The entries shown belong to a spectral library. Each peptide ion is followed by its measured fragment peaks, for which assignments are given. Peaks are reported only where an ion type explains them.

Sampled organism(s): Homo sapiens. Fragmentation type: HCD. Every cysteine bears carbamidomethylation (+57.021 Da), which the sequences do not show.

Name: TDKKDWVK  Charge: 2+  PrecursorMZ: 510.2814
129.103 / 100 "y1-H2O"
130.087 / 42 "y1-NH3"
147.114 / 50 "y1"
159.092 / 6 "Imm-W"
189.088 / 9 "a2"
217.083 / 11 "b2"
244.131 / 12 "DK internal"
246.182 / 12 "y2"
257.198 / 5 "KK internal"
258.162 / 8 "WV-CO internal"
286.157 / 4 "WV internal"
302.115 / 11 "DW internal"
327.168 / 7 "b3-H2O"
345.179 / 5 "b3"
372.227 / 7 "DKK internal"
393.239 / 6 "y6-H2O^2"
393.732 / 23 "y6-NH3^2"
402.245 / 48 "y6^2"
430.208 / 5 "KDW internal"
432.264 / 32 "y3"
455.262 / 5 "b4-H2O"
459.759 / 8 "y7^2"
473.273 / 4 "b4"
501.280 / 19 "precursor-H2O^2"
529.279 / 12 "y4-H2O"
547.291 / 30 "y4"
570.290 / 11 "b5-H2O"
588.300 / 10 "b5"
657.376 / 31 "y5-H2O"
675.386 / 52 "y5"
756.374 / 4 "b6-H2O"
774.382 / 6 "b6"
785.467 / 5 "y6-H2O"
803.481 / 22 "y6"
855.442 / 10 "b7-H2O"
873.455 / 21 "b7"
P(correct): 99%

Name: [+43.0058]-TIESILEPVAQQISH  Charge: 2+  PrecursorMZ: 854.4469
200.103 / 4 "AQ internal"
201.123 / 4 "SI internal"
215.139 / 7 "IE-CO internal"
217.081 / 3 "ES internal"
240.134 / 28 "b2-H2O"
243.108 / 6 "y2"
243.133 / 9 "IE internal"
258.144 / 14 "b2"
312.155 / 18 "IES-H2O internal"
330.165 / 7 "IES internal"
356.190 / 4 "y3"
387.187 / 29 "b3"
396.225 / 4 "PVAQ internal"
456.208 / 77 "b4-H2O"
467.224 / 3 "y4-NH3"
474.218 / 23 "b4"
484.249 / 7 "y4"
524.282 / 9 "PVAQQ internal"
569.292 / 65 "b5-H2O"
587.301 / 17 "b5"
595.280 / 4 "y5-NH3"
612.308 / 5 "y5"
637.367 / 11 "PVAQQI internal"
683.346 / 13 "y6"
700.387 / 11 "b6"
862.444 / 4 "y8-NH3"
879.467 / 100 "y8"
990.496 / 14 "y9-H2O"
1008.508 / 27 "y9"
1121.593 / 38 "y10"
1234.678 / 6 "y11"
1321.711 / 8 "y12"
P(correct): 99%

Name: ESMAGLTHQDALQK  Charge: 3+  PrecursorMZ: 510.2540
110.072 / 100 "Imm-H"
129.102 / 46 "y1-H2O"
130.087 / 14 "y1-NH3"
147.113 / 38 "y1"
199.071 / 14 "b2-H2O"
257.163 / 15 "y2-H2O"
258.146 / 36 "y2-NH3"
275.170 / 11 "y2"
330.113 / 92 "b3-H2O"
401.152 / 13 "b4-H2O"
420.226 / 56 "y7^2"
459.293 / 14 "y4"
470.745 / 36 "y8^2"
555.800 / 45 "y10^2"
574.319 / 14 "y5"
591.320 / 50 "y11^2"
685.343 / 34 "y6-NH3"
702.381 / 18 "y6"
839.445 / 33 "y7"
940.470 / 50 "y8"
P(correct): 99%